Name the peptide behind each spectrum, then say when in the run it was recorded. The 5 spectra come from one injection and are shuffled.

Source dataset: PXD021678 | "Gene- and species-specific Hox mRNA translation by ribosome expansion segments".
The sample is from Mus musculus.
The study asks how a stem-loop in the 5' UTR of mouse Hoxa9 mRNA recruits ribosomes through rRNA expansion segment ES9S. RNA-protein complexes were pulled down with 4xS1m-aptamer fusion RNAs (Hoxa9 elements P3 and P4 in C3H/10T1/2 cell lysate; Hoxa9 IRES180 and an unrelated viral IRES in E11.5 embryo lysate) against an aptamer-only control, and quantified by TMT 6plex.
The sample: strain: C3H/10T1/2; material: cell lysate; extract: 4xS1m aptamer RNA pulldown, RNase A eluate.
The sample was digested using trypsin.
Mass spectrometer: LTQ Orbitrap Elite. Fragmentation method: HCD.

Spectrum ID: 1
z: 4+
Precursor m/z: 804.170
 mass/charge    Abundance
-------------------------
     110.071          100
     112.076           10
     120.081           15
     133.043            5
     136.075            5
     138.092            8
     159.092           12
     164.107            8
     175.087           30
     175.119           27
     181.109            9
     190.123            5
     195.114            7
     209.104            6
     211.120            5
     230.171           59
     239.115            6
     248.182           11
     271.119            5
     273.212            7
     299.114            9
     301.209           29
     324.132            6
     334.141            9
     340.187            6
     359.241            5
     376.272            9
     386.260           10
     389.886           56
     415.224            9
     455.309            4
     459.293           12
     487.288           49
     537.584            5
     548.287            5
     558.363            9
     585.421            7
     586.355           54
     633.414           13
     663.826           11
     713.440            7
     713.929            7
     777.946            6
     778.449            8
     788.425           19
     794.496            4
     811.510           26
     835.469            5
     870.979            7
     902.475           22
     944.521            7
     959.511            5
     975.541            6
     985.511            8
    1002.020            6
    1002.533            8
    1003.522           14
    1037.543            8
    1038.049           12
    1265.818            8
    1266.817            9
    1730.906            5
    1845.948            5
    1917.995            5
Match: [TMT6plex]-AWVW[Oxidation]NTHADFADEC[Carbamidomethyl]PK[TMT6plex]PELLAIR
Probability correct: 90%
Peak labels:
y1 175.119
y3 359.241
y7 811.510
y9 1265.818
y9++ 633.414
y11++ 777.946
y12++ 835.469
y13++ 870.979
y14++ 944.521
y15++ 1002.020
y16++ 1037.543
b1 301.209
b2 487.288
b3 586.355
b4 788.425
b5 902.475
b6 1003.522
b9++ 663.826
b6-H2O 985.511
a1 273.212
a2 459.293
a3 558.363
internal HA-CO 181.109
internal HA 209.104
internal TH-CO 211.120
internal TH 239.115
internal HAD 324.132
internal ADF 334.141
internal PEL 340.187
internal PK[TMT6plex]PEL 794.496
imm(H) 110.071
imm(F) 120.081
imm(C(cam)) 133.043
imm(W) 159.092
intact tag 230.171
y11++ isotope 778.449
y16++ isotope 1038.049
y9 isotope 1266.817
Recorded at 182.6 min

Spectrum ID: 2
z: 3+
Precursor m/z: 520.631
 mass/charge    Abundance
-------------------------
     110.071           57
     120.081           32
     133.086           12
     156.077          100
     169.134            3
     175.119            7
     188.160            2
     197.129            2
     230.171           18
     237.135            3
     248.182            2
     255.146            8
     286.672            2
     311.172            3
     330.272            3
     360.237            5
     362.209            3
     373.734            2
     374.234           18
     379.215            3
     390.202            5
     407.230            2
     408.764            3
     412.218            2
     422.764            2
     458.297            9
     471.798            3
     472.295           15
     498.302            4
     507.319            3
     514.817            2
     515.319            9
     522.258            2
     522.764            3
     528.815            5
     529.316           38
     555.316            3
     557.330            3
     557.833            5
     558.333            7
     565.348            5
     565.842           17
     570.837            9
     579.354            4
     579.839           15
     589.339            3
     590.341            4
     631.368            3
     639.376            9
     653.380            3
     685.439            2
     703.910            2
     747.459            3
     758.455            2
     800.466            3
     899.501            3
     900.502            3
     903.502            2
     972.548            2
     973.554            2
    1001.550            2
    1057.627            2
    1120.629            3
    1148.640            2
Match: [TMT6plex]-C[Carbamidomethyl]K[TMT6plex]PVNTFVH
Probability correct: 99%
Peak labels:
y1 156.077
y2 255.146
b1 390.202
b2 747.459
b2++ 374.234
b3++ 422.764
b4++ 472.295
b5 1057.627
b5++ 529.316
b6++ 579.839
b7++ 653.380
y2-H2O 237.135
b6-H2O++ 570.837
a1 362.209
internal PV-CO 169.134
internal PV 197.129
internal PVN 311.172
internal PVNT 412.218
imm(H) 110.071
imm(F) 120.081
intact tag 230.171
Recorded at 129.9 min

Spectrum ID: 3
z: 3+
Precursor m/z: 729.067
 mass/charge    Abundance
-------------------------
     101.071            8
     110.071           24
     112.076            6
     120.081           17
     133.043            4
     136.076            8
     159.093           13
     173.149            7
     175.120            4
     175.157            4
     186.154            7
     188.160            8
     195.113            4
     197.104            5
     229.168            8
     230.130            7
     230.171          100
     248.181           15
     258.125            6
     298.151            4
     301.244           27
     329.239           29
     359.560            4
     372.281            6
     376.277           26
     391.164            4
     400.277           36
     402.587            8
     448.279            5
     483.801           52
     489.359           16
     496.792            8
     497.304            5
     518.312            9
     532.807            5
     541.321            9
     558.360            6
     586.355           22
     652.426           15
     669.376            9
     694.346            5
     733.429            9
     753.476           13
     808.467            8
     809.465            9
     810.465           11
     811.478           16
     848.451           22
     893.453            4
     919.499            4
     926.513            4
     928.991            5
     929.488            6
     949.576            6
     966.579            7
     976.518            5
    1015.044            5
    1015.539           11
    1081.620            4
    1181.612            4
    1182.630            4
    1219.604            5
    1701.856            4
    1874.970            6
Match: [TMT6plex]-VAWFDQQN[Deamidated]GRTYLK[TMT6plex]
Probability correct: 99%
Peak labels:
y1 376.277
y2 489.359
y3 652.426
y4 753.476
y6 966.579
y6++ 483.801
y7 1081.620
y7++ 541.321
y9++ 669.376
y12++ 893.453
y13++ 928.991
b1 329.239
b2 400.277
b3 586.355
b4 733.429
b5 848.451
b6 976.518
b8 1219.604
y6-NH3 949.576
y7-NH3++ 532.807
a1 301.244
a2 372.281
a3 558.360
internal AW-CO 230.130
internal AW 258.125
internal FDQ 391.164
imm(Q) 101.071
imm(F) 120.081
imm(Y) 136.076
imm(W) 159.093
intact tag 230.171
y13++ isotope 929.488
Recorded at 164.4 min

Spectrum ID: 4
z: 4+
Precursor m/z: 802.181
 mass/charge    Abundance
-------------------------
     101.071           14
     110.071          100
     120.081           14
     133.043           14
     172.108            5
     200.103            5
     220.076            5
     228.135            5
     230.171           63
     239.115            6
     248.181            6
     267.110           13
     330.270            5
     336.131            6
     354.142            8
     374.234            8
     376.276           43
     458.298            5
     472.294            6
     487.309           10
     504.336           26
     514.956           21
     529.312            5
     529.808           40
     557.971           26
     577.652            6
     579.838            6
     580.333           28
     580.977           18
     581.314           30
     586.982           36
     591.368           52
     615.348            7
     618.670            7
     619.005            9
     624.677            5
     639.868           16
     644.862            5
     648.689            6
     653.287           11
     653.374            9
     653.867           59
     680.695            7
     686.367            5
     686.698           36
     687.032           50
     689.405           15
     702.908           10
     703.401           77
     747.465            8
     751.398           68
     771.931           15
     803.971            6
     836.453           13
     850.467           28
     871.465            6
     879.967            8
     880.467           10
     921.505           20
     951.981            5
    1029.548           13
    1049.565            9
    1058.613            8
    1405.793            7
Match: [TMT6plex]-C[Carbamidomethyl]K[TMT6plex]PVN[Deamidated]TFVHESLADVQAVC[Carbamidomethyl]SQK[TMT6plex]
Probability correct: 99%
Peak labels:
y1 376.276
y2 504.336
y3 591.368
y4 751.398
y5 850.467
y6 921.505
y7 1049.565
b2 747.465
b2++ 374.234
b4++ 472.294
b5 1058.613
b5++ 529.808
b6++ 580.333
b7++ 653.867
b8 1405.793
b8++ 703.401
b9++ 771.931
b9+++ 514.956
b10++ 836.453
b10+++ 557.971
b11++ 879.967
b11+++ 586.982
b12+++ 624.677
b14++ 1029.548
b14+++ 686.698
y2-NH3 487.309
b7-H2O++ 644.862
internal QA-CO 172.108
internal QA 200.103
internal VQ 228.135
internal HE-CO 239.115
internal HE 267.110
internal HES-H2O 336.131
internal HES 354.142
imm(Q) 101.071
imm(H) 110.071
imm(F) 120.081
imm(C(cam)) 133.043
intact tag 230.171
b14+++ isotope 687.032
b11++ isotope 880.467
Recorded at 173.3 min

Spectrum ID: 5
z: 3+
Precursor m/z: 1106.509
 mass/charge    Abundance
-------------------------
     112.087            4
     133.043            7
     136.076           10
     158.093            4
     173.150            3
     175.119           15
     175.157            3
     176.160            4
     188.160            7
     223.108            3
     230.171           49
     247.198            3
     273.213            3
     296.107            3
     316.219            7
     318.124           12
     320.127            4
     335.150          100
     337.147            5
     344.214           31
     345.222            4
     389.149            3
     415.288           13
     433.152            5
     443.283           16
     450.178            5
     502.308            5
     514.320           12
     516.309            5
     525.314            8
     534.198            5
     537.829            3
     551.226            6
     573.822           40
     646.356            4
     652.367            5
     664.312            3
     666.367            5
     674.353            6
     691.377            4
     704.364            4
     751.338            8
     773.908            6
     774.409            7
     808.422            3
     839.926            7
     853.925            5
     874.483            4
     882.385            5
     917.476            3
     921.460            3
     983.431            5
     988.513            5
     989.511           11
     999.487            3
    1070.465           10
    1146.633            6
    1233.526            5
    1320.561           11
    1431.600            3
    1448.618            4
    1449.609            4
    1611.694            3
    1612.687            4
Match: [TMT6plex]-NVAC[Carbamidomethyl]K[TMT6plex]N[Deamidated]GQTNC[Carbamidomethyl]YQSYSTMSITDC[Carbamidomethyl]R
Probability correct: 99%
Peak labels:
y1 175.119
y2 335.150
y3 450.178
y4 551.226
y5 664.312
y6 751.338
y7 882.385
y8 983.431
y9 1070.465
y10 1233.526
y11 1320.561
y12 1448.618
y13 1611.694
b1 344.214
b2 443.283
b3 514.320
b4 674.353
b5++ 516.309
b6 1146.633
b6++ 573.822
b8++ 666.367
b10++ 773.908
b11++ 853.925
b13++ 999.487
y1-NH3 158.093
y2-NH3 318.124
y3-NH3 433.152
y4-NH3 534.198
y12-NH3 1431.600
a1 316.219
a2 415.288
a4 646.356
internal STM 320.127
internal AC[Carbamidomethyl]K[TMT6plex]N[Deamidated] 704.364
imm(R-NH3) 112.087
imm(C(cam)) 133.043
imm(Y) 136.076
intact tag 230.171
b10++ isotope 774.409
y12 isotope 1449.609
y13 isotope 1612.687
Recorded at 136.4 min